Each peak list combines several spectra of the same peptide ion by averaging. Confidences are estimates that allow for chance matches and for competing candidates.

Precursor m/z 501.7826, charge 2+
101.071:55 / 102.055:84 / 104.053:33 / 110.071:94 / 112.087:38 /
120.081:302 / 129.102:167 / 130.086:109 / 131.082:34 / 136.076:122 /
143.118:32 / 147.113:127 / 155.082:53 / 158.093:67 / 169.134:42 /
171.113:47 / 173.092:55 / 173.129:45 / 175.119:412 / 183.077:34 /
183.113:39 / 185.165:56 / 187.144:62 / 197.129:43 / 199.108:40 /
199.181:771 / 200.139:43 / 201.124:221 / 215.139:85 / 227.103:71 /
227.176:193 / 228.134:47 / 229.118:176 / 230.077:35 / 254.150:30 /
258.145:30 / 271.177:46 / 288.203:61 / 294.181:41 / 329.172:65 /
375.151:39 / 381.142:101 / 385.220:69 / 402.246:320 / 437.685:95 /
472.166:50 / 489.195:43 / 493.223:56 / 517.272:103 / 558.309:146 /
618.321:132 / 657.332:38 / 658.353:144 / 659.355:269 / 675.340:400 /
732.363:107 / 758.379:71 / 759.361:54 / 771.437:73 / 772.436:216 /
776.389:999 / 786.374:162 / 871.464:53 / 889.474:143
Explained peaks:
y1	175.119
y2	288.203
y3	402.246
y4	517.272
y5	618.321
y6	675.340
y7	776.389
y8	889.474
b2	227.176
y1-NH3	158.093
y2-NH3	271.177
y3-NH3	385.220
y6-H2O	657.332
y6-H2O^2+	329.172
y7-H2O	758.379
y7-NH3	759.361
y8-H2O	871.464
a2	199.181
int LT-CO	187.144
int LT-H2O	197.129
int NI-CO	200.139
int LT	215.139
int NI	228.134
int DN	230.077
int TGTD	375.151
imm(R-NH3)	112.087
Assignment: LLTGTDNIR (99%)
Mods: none; Matched intensity: 55%; Bond coverage: 8 of 8; Order not fixed by the main ion series: none

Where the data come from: The sample was prepared from Escherichia coli. Fragmentation by HCD.